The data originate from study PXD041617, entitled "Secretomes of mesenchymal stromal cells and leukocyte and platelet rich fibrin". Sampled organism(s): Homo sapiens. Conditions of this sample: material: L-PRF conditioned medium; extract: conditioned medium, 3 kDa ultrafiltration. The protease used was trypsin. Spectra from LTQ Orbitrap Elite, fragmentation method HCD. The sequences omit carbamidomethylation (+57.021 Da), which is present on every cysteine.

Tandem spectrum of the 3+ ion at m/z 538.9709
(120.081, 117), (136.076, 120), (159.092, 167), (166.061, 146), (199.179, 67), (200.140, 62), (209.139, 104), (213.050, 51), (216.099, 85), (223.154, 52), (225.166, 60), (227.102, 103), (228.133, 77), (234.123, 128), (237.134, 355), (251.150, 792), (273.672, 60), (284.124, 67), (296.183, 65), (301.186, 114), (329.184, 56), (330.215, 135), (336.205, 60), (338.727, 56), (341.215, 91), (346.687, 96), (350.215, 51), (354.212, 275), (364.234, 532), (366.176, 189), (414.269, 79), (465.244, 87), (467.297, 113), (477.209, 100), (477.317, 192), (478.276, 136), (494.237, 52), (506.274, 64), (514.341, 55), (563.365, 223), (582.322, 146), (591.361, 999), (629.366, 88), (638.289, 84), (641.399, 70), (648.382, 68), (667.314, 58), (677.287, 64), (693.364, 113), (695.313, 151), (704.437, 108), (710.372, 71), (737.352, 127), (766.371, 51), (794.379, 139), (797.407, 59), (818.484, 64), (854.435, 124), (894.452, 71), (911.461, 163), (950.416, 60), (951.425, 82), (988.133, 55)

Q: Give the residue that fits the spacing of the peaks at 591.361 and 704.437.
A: The gap equals 113.076 and corresponds to leucine or isoleucine (L/I), which has a residue mass of 113.084.

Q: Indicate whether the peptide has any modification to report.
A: No, none.

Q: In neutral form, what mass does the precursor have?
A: 1613.891 Da, i.e. (m/z − 1.00728) × 3.

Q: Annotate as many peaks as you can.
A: 200.140 int LN-CO, 209.139 int HV-CO, 216.099 int SQ, 223.154 a2, 228.133 int LN, 237.134 int HV, 251.150 b2, 296.183 b5(2+), 341.215 int LLN, 346.687 y6-H2O(2+), 350.215 int IHV, 354.212 y3, 364.234 b3, 366.176 int DIH, 465.244 int DIHV, 467.297 y4, 477.317 b4, 478.276 int HLLN, 494.237 int QDIH, 563.365 a5, 582.322 y5, 591.361 b5, 693.364 y6-NH3, 704.437 b6, 710.372 y6, 797.407 y7, 818.484 b8, 854.435 y8, 911.461 y9

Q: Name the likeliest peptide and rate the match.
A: LHLLNIGGSQDIHVV - confident

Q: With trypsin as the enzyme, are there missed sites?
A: Missed sites: 0.

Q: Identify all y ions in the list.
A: y3, y4, y5, y6, y7, y8 and y9.

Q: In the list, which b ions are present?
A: b2, b3, b4, b5, b6 and b8.